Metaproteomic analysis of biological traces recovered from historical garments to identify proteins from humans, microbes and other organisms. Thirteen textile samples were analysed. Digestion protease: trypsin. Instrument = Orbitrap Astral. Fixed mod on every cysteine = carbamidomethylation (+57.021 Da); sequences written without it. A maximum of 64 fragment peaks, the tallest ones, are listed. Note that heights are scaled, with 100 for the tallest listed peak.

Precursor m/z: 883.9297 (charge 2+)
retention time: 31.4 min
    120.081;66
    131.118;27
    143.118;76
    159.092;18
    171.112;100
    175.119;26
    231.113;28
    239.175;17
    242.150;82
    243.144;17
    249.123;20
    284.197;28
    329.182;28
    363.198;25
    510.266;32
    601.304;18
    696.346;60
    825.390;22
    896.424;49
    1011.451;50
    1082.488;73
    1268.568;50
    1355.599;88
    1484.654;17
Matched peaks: 175.119: y1; 363.198: y3; 510.266: y4; 696.346: y5; 825.390: y6; 896.424: y7; 1011.451: y8; 1082.488: y9; 1268.568: y10; 1355.599: y11; 171.112: b2; 284.197: b3; 143.118: a2; 231.113: int. FT-H2O; 242.150: int. LQ; 249.123: int. FT; 329.182: int. LQS; 120.081: imm. F; 159.092: imm. W
Best match: AVLQSWADAEWFTSR - 0.99
Chemical formula: C81H115N21O24; Calculated mass: 1765.8424 Da; Precursor mass error: +1.4 ppm; Bonds covered: 12 of 14